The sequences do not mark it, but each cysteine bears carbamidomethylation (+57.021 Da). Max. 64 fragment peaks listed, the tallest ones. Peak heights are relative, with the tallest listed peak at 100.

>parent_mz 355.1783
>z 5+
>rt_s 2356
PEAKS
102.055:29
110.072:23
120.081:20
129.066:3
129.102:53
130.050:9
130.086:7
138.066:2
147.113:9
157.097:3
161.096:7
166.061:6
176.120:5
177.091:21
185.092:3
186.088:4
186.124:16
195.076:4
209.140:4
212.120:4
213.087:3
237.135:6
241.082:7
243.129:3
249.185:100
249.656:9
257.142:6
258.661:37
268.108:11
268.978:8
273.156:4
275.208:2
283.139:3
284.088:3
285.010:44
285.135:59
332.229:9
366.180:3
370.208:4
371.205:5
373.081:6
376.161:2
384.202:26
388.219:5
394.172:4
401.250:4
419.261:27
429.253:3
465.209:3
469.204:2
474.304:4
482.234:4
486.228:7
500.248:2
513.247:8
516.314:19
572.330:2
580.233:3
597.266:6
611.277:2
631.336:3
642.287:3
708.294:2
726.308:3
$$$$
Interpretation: FHVEEEGKGQDPSGKK
Confidence in the match: 0.99
Not ruled out: nothing close
PTMs: none | Calculated monoisotopic mass: 1770.8537 Da | From protein: Phosphoglycerate kinase 2 (PGK2, P07205) | Residues whose order the peaks leave open: F1-H2, E6-Q10
Identified fragments: 147.113 y1 | 275.208 y2 | 332.229 y3 | 419.261 y4 | 516.314 y5 | 258.661 y5^2 | 631.336 y6 | 285.135 b2 | 384.202 b3 | 513.247 b4 | 642.287 b5 | 129.102 y1-18 | 130.086 y1-17 | 401.250 y4-18 | 249.656 y5-18^2 | 257.142 a2 | 273.156 internal SGK | 366.180 internal HVE | 370.208 internal PSGK | 371.205 internal GKGQ | 102.055 imm E | 110.072 imm H | 120.081 imm F

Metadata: The sample under study is from Homo sapiens. Sample conditions: material: ejaculated spermatozoa. Proteolysis was carried out with trypsin. Ion dissociation was performed by HCD.